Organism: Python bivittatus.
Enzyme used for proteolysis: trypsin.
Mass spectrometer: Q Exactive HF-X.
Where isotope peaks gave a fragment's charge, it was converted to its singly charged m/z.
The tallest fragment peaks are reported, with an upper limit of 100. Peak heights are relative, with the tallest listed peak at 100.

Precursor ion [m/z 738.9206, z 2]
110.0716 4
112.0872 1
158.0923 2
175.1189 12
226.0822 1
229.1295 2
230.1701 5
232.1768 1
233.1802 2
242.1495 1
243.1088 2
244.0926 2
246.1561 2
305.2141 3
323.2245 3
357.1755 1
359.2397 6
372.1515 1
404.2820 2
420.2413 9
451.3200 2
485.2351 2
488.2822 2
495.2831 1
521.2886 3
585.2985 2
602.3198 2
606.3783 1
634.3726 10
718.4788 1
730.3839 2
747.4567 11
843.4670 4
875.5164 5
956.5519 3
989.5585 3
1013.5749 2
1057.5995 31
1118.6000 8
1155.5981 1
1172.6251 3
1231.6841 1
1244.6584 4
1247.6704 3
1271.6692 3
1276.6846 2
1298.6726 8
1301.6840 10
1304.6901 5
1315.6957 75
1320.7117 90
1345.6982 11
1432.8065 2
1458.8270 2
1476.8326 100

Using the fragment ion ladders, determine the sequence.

In neutral form, the 2+ precursor at m/z 738.9206 has a mass of 1475.827 Da.

y series from the C-terminal end, starting value H2O + H+ (19.018):
y1 175.1189: +156.1011 = R
y2 246.1561: +71.0372 = A
y3 359.2397: +113.0836 = L/I
y4 488.2822: +129.0425 = E
y5 602.3198: +114.0376 = N
y6 730.3839: +128.0641 = Q
y7 843.4670: +113.0831 = L/I
y8 956.5519: +113.0849 = L/I
y9 1057.5995: +101.0476 = T
The last y ion falls 419.23 short of MH+, which corresponds to D with the terminal +304.21

b-ion series, N-terminus onward, starting at 1.007 (a proton):
b1 420.2413: +419.2340 = D with the terminal +304.21
b2 521.2886: +101.0473 = T
b3 634.3726: +113.0840 = L/I
b4 747.4567: +113.0841 = L/I
b5 875.5164: +128.0597 = Q
b6 989.5585: +114.0421 = N
b7 1118.6000: +129.0415 = E
b8 1231.6841: +113.0841 = L/I
Between the last b ion and the whole peptide (MH+ - H2O): 227.14 = a gap that could be A + R, or L/I + N, or Q + V

(tmtpro)-DTLLQNEIAR matches; calculated mass 1475.827 Da. The masses do not tell L from I, so that choice is not read from the ladders.

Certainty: 99%
Assignments:
1476.8326: parent
1057.5995: y9
175.1189: y1
747.4567: b4
634.3726: b3
420.2413: b1
1118.6000: b7
359.2397: y3
875.5164: b5
843.4670: y7
521.2886: b2
956.5519: y8
305.2141: tag ion
989.5585: b6
229.1295: y2-NH3
730.3839: y6
246.1561: y2
158.0923: y1-NH3
585.2985: y5-NH3
602.3198: y5
485.2351: int. LQNE
488.2822: y4
1231.6841: b8
606.3783: a3
372.1515: int. QNE
357.1755: int. NEI
112.0872: Imm-R-NH3